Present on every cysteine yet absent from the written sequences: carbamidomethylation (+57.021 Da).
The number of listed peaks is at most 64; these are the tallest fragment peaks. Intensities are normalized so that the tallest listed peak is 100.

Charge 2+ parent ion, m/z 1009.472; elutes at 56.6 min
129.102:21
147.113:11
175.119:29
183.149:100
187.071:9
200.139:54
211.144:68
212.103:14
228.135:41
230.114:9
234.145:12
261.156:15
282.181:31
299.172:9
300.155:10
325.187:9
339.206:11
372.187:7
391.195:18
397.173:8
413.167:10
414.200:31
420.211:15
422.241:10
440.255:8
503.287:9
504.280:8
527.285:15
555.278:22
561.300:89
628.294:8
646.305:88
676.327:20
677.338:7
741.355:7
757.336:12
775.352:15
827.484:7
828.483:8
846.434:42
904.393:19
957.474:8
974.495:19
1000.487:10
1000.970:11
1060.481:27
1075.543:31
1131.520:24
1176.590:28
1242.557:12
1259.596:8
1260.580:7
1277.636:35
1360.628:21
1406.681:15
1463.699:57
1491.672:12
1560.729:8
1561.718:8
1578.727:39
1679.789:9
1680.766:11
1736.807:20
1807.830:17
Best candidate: NIADLMTQAGVEEPEGESK (0.99)
Formula: C83H136N22O34S
Matched intensity: 36%
Bonds covered: 13 of 18
Protein: Heat shock factor-binding protein 1 (HSBP1, G1SF44)
Residues: 51-69
Neutral mass: 2016.929 Da
Residues the ladder does not order: N1-I2, T7-Q8, G10-V11, P14-E15, G16-E17
Matched peaks: 129.102 -> y1-H2O | 147.113 -> y1 | 200.139 -> a2 | 228.135 -> b2 | 234.145 -> y2 | 299.172 -> b3 | 300.155 -> internal IAD | 397.173 -> b4-NH3 | 413.167 -> internal EPEG | 414.200 -> b4 | 420.211 -> y4 | 527.285 -> b5 | 628.294 -> y6-H2O | 646.305 -> y6 | 741.355 -> b7-H2O | 757.336 -> y7-H2O | 775.352 -> y7 | 904.393 -> y8 | 1000.970 -> parent-NH3²⁺ | 1060.481 -> y10 | 1131.520 -> y11 | 1242.557 -> y12-NH3 | 1360.628 -> y13 | 1491.672 -> y14

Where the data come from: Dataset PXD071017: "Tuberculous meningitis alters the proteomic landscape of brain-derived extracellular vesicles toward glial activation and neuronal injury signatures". Taxon: Oryctolagus cuniculus. Experimental condition: material: brain-derived extracellular vesicles. Proteins were cut into peptides with trypsin. Analysis was carried out on Orbitrap Exploris 240.